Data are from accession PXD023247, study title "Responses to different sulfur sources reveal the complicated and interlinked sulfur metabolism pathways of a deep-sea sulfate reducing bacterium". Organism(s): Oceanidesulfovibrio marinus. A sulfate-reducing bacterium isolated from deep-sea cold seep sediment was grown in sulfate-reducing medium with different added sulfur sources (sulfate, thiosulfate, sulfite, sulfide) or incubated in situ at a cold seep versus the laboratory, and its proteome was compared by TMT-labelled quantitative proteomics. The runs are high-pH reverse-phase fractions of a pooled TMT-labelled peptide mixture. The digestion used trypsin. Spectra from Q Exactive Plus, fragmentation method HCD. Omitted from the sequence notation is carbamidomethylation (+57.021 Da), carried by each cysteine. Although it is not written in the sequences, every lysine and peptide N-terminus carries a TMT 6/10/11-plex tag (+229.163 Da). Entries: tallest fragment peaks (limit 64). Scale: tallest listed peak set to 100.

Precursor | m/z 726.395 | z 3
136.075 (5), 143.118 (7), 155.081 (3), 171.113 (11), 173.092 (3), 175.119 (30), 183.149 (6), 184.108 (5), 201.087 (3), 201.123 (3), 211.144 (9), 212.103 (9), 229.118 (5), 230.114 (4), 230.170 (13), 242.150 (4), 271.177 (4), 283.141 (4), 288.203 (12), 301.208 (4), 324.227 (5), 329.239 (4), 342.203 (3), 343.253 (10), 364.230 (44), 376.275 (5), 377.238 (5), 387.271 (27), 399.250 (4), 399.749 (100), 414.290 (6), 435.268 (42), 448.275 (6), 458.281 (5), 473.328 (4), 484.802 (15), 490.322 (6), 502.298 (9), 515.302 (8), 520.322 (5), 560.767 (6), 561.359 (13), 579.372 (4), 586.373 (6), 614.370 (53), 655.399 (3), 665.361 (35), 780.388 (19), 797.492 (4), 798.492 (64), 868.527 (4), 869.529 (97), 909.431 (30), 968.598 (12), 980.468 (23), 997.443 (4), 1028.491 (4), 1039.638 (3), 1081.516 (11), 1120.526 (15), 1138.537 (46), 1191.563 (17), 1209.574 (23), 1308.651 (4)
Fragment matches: 175.119 [y1]; 288.203 [y2]; 387.271 [y3]; 502.298 [y4]; 665.361 [y5]; 780.388 [y6]; 909.431 [y7]; 980.468 [y8]; 1081.516 [y9]; 1138.537 [y10]; 1209.574 [y11]; 1308.651 [y12]; 329.239 [b1]; 458.281 [b2]; 515.302 [b3]; 614.370 [b4]; 798.492 [b6]; 869.529 [b7]; 968.598 [b8]; 1039.638 [b9]; 271.177 [y2-NH3]; 1120.526 [y10-H2O]; 560.767 [y10-H2O++]; 1191.563 [y11-H2O]; 586.373 [a4]; 143.118 [AV-CO internal]; 155.081 [TA-H2O internal]; 171.113 [AV internal]; 173.092 [TA internal]; 201.087 [AE internal]; 212.103 [AGT-H2O internal]; 230.114 [AGT internal]; 242.150 [AAV internal]; 136.075 [imm(Y)]; 230.170 [intact tag]
Likeliest peptide: VEGVLAAVAGTAEDYDVLR
How sure: 0.99
Elemental formula: C93[13C]4H158N23[15N]O32
Monoisotopic mass: 2176.1579 Da
Share of listed intensity explained: 65%
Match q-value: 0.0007
Protein match: Bifunctional protein GlmU (glmU, A0ABX6NH48)
Organism: Oceanidesulfovibrio marinus
Measured neutral mass: 2176.163 Da
Order taken from the database: L5-A6